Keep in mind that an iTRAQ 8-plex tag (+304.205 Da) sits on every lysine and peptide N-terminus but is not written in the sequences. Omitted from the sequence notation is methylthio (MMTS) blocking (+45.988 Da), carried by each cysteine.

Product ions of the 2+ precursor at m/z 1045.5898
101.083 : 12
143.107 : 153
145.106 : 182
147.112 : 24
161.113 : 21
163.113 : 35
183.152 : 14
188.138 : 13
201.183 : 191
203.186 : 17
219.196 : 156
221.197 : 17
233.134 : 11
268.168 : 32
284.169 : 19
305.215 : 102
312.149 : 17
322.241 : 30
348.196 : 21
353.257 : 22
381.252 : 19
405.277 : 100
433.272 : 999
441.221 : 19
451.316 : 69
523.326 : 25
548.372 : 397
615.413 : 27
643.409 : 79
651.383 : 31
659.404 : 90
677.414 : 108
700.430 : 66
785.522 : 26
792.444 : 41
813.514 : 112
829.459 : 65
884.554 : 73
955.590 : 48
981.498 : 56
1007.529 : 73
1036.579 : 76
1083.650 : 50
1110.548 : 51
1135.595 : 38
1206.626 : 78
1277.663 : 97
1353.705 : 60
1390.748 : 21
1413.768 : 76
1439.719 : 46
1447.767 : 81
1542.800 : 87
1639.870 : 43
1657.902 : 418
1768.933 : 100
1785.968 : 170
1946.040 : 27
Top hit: QPLGIAAQSQDEPK
P(correct): 99%
Formula: C77[13C]14H152N24[15N]2O29
Theoretical neutral mass: 2089.1629 Da
Bonds covered: 11 of 13
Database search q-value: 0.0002
Measured neutral mass: 2089.165 Da
Order not fixed by the main ion series: P2-L3, S9-Q10
Peaks accounted for: {"268.168": "PLG internal", "305.215": "whole tag", "381.252": "PLGI internal", "405.277": "a1", "433.272": "b1", "451.316": "y1", "523.326": "PLGIAA internal", "548.372": "y2", "615.413": "a3", "643.409": "b3", "659.404": "y3-H2O", "677.414": "y3", "700.430": "b4", "785.522": "a5", "792.444": "y4", "813.514": "b5", "829.459": "y13(2+)", "884.554": "b6", "955.590": "b7", "1007.529": "y6", "1036.579": "prec-H2O(2+)", "1083.650": "b8", "1135.595": "y7", "1206.626": "y8", "1277.663": "y9", "1390.748": "y10", "1413.768": "b11", "1447.767": "y11", "1542.800": "b12", "1639.870": "b13", "1657.902": "y13"}

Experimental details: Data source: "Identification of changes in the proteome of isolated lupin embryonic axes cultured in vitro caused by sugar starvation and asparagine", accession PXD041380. Species in the dataset: Lupinus albus and Lupinus mutabilis. Cleaved with trypsin. Acquired on Q Exactive.